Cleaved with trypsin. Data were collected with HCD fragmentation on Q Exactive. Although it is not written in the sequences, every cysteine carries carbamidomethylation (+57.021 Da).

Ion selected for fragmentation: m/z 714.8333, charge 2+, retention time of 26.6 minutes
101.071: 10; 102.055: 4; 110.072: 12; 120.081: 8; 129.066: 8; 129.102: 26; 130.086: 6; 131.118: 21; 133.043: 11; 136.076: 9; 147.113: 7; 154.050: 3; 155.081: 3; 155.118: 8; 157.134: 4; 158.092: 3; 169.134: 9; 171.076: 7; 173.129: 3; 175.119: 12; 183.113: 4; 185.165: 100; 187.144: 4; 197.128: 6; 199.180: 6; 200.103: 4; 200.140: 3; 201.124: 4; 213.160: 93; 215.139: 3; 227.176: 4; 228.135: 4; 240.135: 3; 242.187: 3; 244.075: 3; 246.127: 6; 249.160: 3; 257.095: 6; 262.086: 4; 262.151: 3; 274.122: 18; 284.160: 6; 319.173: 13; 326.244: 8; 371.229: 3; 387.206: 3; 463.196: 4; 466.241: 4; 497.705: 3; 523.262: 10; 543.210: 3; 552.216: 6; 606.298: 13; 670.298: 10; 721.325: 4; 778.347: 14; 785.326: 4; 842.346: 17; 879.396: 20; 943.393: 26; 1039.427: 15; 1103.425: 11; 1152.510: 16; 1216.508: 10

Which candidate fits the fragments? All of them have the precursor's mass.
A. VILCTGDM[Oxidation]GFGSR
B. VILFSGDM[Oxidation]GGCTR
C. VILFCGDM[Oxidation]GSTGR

(A)
b and y ions with a match: 14 for A, 6 for B and 6 for C.

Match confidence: confident, 99%
Interpreted peaks: 120.081 [imm(F)]; 133.043 [imm(C(cam))]; 158.092 [y1-NH3+]; 175.119 [y1+]; 185.165 [a2+]; 199.180 [IL-CO internal]; 213.160 [b2+]; 227.176 [IL internal]; 244.075 [CT-H2O internal]; 246.127 [LC-CO internal]; 262.086 [CT internal]; 262.151 [y2+]; 274.122 [LC internal]; 319.173 [y3+]; 326.244 [b3+]; 387.206 [ILC internal]; 463.196 [y9-H2O++]; 466.241 [y4+]; 523.262 [y5+]; 543.210 [y10-H2O++]; 552.216 [y10++]; 606.298 [y6-CH4SO+]; 670.298 [y6+]; 721.325 [y7-CH4SO+]; 778.347 [y8-CH4SO+]; 785.326 [y7+]; 842.346 [y8+]; 879.396 [y9-CH4SO+]; 943.393 [y9+]; 1039.427 [y10-CH4SO+]; 1103.425 [y10+]; 1152.510 [y11-CH4SO+]; 1216.508 [y11+]